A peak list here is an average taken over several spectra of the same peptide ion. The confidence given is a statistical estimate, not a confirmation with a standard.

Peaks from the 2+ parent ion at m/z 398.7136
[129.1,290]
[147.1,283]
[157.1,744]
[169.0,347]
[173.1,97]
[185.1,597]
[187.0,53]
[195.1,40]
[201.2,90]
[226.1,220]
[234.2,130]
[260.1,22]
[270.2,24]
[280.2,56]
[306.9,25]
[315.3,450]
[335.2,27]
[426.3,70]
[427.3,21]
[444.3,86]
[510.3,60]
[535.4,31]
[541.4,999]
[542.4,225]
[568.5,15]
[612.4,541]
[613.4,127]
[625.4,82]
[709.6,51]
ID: SPAPEAPK - high, 99%
Mods: none
Calculated mass: 795.4127 Da
Intensity explained: 82%
Peak assignments: 129.1 -> y1-H2O, 147.1 -> y1, 157.1 -> a2, 185.1 -> b2, 226.1 -> y2-H2O, 306.9 -> y6^2+, 315.3 -> y3, 335.2 -> b4-H2O, 426.3 -> y4-H2O, 444.3 -> y4, 535.4 -> b6-H2O, 541.4 -> y5, 542.4 -> y5 13C, 612.4 -> y6, 613.4 -> y6 13C, 709.6 -> y7

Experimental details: Species of origin: Zea mays. These are HCD spectra. Fragment m/z values are accurate only to about 0.5.